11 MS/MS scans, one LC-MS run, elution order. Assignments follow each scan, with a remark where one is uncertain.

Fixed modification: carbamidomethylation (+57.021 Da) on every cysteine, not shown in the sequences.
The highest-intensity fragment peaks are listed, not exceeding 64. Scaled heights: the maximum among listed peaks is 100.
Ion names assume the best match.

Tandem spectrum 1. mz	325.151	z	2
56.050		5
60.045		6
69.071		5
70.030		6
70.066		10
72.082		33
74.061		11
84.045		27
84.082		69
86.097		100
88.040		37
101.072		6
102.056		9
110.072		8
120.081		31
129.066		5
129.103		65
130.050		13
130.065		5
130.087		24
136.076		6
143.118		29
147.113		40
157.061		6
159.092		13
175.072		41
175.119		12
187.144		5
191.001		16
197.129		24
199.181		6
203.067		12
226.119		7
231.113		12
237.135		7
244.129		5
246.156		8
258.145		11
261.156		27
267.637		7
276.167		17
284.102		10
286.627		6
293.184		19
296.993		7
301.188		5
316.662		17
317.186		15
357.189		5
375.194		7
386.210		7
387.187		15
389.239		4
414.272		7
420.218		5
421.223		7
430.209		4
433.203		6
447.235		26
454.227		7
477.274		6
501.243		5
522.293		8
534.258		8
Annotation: no ion series assigned
Sequence: no reliable match
Measured neutral mass: 648.287 Da

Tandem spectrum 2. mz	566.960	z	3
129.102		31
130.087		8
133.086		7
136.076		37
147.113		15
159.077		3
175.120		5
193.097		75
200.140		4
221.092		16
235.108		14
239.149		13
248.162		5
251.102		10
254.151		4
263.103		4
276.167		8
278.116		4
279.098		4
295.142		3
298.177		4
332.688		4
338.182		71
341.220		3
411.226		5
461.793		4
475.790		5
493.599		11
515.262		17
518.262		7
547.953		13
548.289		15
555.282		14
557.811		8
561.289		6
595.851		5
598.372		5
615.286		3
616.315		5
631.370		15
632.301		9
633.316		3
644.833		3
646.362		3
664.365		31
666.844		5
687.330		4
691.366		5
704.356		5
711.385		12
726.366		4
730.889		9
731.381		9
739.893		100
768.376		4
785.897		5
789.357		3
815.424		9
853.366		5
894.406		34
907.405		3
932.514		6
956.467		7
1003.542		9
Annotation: no ion series assigned
Sequence: none found
Measured neutral mass: 1697.858 Da

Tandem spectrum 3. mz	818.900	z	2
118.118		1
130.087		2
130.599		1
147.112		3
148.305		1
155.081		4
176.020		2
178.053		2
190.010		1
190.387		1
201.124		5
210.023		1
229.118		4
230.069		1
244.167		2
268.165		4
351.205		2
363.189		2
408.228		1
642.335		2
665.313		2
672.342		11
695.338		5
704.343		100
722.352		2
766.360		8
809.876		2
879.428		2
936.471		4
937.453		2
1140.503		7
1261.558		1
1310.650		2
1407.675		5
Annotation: no ion series assigned
Sequence: unassigned
Measured neutral mass: 1635.785 Da

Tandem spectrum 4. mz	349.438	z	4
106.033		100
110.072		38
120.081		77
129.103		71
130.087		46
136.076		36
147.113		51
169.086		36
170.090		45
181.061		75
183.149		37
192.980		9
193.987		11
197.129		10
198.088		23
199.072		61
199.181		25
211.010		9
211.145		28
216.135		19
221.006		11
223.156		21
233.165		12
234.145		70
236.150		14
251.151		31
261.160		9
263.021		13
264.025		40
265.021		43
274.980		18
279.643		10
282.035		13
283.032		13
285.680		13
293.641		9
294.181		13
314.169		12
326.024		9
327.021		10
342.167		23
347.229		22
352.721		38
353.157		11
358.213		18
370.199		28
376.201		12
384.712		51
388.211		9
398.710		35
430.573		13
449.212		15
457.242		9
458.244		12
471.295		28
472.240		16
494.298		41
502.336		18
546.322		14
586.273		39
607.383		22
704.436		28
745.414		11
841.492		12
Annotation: no ion series assigned
Sequence: no confident match
Measured neutral mass: 1393.723 Da

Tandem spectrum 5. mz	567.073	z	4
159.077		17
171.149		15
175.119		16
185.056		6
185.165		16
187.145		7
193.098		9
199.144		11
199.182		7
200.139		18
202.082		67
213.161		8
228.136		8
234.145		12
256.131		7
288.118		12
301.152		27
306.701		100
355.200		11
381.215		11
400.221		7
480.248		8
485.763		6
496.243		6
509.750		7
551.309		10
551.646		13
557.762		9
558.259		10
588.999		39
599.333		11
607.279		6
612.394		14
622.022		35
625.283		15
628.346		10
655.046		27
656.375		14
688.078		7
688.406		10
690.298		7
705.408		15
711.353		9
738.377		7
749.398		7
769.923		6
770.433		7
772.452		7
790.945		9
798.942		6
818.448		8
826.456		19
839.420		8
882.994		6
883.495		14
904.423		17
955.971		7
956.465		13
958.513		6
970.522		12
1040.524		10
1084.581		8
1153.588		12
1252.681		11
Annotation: no ion series assigned
Sequence: unidentified
Measured neutral mass: 2264.263 Da

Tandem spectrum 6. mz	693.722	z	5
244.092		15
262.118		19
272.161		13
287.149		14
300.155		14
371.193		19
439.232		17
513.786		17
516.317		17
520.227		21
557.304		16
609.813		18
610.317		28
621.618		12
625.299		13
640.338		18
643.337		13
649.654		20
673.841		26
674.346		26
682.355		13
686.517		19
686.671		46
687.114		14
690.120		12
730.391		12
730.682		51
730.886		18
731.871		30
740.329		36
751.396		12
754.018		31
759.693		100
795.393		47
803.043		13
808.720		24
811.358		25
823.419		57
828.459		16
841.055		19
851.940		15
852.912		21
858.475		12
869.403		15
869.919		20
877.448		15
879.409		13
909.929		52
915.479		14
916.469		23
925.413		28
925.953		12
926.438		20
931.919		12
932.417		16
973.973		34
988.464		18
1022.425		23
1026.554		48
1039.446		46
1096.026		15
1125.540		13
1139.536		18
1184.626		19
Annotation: no ion series assigned
Sequence: not identified
Measured neutral mass: 3463.574 Da

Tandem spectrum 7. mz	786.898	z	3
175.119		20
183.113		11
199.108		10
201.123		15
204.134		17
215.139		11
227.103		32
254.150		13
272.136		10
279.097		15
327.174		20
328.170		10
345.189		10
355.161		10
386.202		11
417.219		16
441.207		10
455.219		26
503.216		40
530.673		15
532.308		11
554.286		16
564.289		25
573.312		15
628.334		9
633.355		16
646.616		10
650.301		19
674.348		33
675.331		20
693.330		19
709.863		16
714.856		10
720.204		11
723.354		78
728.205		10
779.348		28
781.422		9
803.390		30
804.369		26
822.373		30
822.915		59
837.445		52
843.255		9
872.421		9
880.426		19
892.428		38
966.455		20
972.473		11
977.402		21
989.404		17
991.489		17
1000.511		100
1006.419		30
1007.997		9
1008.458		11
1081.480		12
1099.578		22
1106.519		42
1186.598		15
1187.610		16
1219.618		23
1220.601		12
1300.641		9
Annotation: no ion series assigned
Sequence: no confident match
Measured neutral mass: 2357.672 Da

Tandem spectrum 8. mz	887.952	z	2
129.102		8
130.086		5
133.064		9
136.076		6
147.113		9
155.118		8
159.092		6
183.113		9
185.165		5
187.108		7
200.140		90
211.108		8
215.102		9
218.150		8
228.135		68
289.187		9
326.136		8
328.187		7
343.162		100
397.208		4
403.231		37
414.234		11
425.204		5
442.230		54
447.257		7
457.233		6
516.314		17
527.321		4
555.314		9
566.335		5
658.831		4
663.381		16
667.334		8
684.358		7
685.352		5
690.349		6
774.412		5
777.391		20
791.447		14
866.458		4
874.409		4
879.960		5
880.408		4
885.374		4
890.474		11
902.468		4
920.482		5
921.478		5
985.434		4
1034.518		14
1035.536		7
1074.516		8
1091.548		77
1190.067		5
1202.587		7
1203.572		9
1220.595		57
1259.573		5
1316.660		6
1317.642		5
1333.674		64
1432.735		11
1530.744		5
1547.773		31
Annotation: no ion series assigned
Sequence: no reliable match
Measured neutral mass: 1773.889 Da

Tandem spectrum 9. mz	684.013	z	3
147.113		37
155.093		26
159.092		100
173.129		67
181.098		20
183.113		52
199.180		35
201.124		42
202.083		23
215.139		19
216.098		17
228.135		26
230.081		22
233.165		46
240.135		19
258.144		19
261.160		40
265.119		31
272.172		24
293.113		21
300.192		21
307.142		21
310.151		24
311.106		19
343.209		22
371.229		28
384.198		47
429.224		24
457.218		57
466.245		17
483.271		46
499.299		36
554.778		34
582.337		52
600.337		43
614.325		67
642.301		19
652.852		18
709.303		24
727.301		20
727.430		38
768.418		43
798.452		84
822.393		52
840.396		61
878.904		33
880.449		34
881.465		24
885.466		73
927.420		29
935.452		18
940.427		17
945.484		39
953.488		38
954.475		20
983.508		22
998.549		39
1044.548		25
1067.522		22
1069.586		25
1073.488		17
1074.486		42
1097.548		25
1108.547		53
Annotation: no ion series assigned
Sequence: none found
Measured neutral mass: 2049.017 Da

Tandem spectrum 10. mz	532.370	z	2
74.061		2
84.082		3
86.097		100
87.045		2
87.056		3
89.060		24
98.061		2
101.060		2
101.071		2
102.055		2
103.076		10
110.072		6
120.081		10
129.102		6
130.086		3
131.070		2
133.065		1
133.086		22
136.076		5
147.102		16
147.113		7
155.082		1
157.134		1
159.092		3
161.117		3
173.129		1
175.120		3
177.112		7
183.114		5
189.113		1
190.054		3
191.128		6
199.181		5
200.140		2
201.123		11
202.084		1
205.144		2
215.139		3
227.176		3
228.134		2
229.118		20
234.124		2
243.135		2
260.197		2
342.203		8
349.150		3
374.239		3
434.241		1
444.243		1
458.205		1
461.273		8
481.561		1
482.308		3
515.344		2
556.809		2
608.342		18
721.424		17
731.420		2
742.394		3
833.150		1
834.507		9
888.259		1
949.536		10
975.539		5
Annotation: no ion series assigned
Sequence: unassigned
Measured neutral mass: 1062.725 Da
A peptide near this m/z would explain some peaks: IDILFSNIK [z=2] - y_1 147.113, b_2 229.118, y_2 260.197, b_3 342.203, y_3 374.239, y_4 461.273, y_5 608.342, y_6 721.424, y_7 834.507, y_8 949.536

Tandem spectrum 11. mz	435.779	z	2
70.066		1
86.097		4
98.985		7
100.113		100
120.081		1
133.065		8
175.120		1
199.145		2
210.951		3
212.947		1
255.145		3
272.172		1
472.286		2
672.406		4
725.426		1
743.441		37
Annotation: no ion series assigned
Sequence: none found
Measured neutral mass: 869.543 Da

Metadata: This one is from Saccharomyces cerevisiae. FLAG-tagged Xrn1 interactome affinity purified from yeast, separated by SDS-PAGE, in-gel trypsin digestion, LC-MS/MS on Q Exactive. Sample details: treatment: anti-FLAG pull-down (bait Xrn1-FLAG); extract: SDS-PAGE in-gel tryptic digest. Protein cleavage by trypsin. Instrument = Q Exactive; fragmentation = HCD.